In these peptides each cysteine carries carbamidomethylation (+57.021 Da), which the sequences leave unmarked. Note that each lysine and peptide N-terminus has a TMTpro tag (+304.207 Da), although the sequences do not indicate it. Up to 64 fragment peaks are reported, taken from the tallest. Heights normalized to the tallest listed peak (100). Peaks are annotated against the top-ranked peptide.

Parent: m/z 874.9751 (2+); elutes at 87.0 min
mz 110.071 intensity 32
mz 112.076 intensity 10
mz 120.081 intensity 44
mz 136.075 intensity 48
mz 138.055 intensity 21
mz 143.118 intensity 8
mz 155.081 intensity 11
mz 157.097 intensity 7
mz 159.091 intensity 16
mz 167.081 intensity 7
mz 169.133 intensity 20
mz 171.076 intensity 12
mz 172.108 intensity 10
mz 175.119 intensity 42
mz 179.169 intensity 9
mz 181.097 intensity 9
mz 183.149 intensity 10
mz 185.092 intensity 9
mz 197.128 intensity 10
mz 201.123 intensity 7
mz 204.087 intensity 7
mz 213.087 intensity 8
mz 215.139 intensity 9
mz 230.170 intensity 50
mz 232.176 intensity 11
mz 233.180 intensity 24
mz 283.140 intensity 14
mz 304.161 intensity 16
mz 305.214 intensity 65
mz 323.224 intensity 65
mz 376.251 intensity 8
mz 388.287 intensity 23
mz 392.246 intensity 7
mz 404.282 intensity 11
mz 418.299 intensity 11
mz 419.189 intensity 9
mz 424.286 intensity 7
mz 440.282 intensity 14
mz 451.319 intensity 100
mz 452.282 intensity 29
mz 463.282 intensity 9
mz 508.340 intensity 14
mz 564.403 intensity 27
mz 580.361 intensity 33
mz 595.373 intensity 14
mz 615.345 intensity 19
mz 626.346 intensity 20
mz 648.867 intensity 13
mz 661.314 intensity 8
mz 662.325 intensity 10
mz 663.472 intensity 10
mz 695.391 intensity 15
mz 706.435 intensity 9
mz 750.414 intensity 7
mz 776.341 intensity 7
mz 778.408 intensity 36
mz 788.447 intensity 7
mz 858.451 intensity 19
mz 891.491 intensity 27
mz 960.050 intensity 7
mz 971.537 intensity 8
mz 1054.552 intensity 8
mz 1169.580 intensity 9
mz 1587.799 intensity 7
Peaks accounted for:
- 451.319: y1 +K
- 580.361: y2 +E
- 695.391: y3 +N[Deamidated]
- 858.451: y4 +Y
- 971.537: y5 +I
- 452.282: b1 +F
- 615.345: b2 +Y
- 778.408: b3 +Y
- 891.491: b4 +I
- 1054.552: b5 +Y
- 1169.580: b6 +N[Deamidated]
- 424.286: a1
- 750.414: a3
- 120.081: immonium F
- 136.075: immonium Y
- 305.214: cleaved tag
Best match: FYYIYN[Deamidated]EK [0.99]
Chemical formula: C73[13C]14H123N11[15N]4O22; Explained intensity: 40%; Cleavages seen: 7 of 7; Protein: Complement C3 (C3, P01024); Observed mass: 1747.936 Da; Stretches of unproven order: none

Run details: This one is from Homo sapiens. enzyme=trypsin. The instrument in this experiment was Orbitrap Exploris 480; ions were fragmented by HCD.